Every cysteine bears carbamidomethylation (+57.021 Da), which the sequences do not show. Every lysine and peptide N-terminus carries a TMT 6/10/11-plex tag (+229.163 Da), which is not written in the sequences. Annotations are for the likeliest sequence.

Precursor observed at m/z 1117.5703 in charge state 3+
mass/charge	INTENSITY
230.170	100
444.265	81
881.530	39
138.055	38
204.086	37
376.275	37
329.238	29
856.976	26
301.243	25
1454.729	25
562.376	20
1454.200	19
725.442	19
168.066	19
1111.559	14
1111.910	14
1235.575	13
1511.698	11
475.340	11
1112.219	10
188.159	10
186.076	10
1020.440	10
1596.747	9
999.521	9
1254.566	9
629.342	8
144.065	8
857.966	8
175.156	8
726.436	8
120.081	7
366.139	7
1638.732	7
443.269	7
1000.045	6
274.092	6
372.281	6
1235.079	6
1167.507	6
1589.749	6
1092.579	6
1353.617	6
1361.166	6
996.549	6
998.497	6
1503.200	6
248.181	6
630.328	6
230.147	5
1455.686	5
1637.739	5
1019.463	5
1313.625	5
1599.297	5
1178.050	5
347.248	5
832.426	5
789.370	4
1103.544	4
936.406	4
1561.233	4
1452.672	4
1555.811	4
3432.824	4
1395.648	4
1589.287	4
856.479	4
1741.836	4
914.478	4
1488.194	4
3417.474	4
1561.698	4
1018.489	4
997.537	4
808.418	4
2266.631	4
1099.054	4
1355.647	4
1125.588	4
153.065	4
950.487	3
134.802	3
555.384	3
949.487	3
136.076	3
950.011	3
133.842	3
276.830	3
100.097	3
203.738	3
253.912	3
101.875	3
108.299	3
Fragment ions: 376.28 -> y1, 475.34 -> y2, 562.38 -> y3, 725.44 -> y4, 881.53 -> y6, 996.55 -> y7, 1125.59 -> y8, 856.98 -> y11^2, 914.48 -> y12^2, 950.01 -> y13^2, 999.52 -> y14^2, 1092.58 -> y16^2, 1361.17 -> y20^2, 1454.20 -> y22^2, 1511.70 -> y23^2, 329.24 -> b1, 444.27 -> b2, 630.33 -> b4, 1020.44 -> b7, 1167.51 -> b8, 1254.57 -> b9, 1353.62 -> b10, 1452.67 -> b11, 1638.73 -> b13, 998.50 -> b14^2, 1178.05 -> b17^2, 1235.58 -> b18^2, 1313.63 -> b20^2, 1488.19 -> b23^2, 1503.20 -> y23-NH3^2, 301.24 -> a1, 1111.56 -> precursor-H2O^3, 1111.91 -> precursor-NH3^3, 120.08 -> immonium F, 136.08 -> immonium Y, 230.17 -> cleaved tag
Candidate: VN(deam)GECTEFSVVADKTEEDGVYSVK
Probability correct: 85%
Modifications: deamidation on N2
Theoretical neutral mass: 3349.6844 Da
Precursor mass error: +1.4 ppm
Intensity explained: 60%
Observed mass: 3349.689 Da

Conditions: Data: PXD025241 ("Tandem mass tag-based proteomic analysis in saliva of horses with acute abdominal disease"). Taxonomy: Equus caballus. Conditions of this sample: material: saliva; mixed conditions: acute abdominal disease and healthy horses with pooled internal standard. Proteins were digested with trypsin. For these measurements the instrument was Q Exactive Plus.